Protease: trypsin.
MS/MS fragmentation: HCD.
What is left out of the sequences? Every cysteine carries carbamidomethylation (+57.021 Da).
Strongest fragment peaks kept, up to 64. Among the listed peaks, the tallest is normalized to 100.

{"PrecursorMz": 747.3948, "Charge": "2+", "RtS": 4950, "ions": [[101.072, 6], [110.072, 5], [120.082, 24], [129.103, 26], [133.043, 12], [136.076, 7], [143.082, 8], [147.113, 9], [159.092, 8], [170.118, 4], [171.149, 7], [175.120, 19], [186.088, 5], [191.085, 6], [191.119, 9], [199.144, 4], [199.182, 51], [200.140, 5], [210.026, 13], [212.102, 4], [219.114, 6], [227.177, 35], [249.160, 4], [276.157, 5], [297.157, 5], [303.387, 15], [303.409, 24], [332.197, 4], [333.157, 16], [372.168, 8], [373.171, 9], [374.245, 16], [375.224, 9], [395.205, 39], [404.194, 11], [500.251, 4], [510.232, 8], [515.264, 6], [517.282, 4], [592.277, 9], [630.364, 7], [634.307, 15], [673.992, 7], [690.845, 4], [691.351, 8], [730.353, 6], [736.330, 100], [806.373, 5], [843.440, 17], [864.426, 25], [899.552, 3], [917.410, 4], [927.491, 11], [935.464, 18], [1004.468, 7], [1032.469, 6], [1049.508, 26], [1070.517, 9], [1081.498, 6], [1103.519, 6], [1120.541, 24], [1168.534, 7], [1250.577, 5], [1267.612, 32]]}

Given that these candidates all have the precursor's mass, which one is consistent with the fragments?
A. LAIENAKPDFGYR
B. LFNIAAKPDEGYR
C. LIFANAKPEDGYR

C. Matched b and y fragment ions: 3 for A, 7 for B and 14 for C.

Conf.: very high, 99%
Ions assigned:
m/z 175.120: y1
m/z 395.205: y3
m/z 510.232: y4
m/z 736.330: y6
m/z 864.426: y7
m/z 935.464: y8
m/z 1049.508: y9
m/z 1120.541: y10
m/z 1267.612: y11
m/z 634.307: y11²⁺
m/z 690.845: y12²⁺
m/z 227.177: b2
m/z 374.245: b3
m/z 630.364: b6
m/z 1032.469: y9-NH3
m/z 1103.519: y10-NH3
m/z 1250.577: y11-NH3
m/z 199.182: a2
m/z 186.088: AN internal
m/z 191.119: FA-CO internal
m/z 200.140: AK internal
m/z 219.114: FA internal
m/z 332.197: IFA internal
m/z 333.157: FAN internal
m/z 404.194: FANA internal
m/z 120.082: imm(F)
m/z 136.076: imm(Y)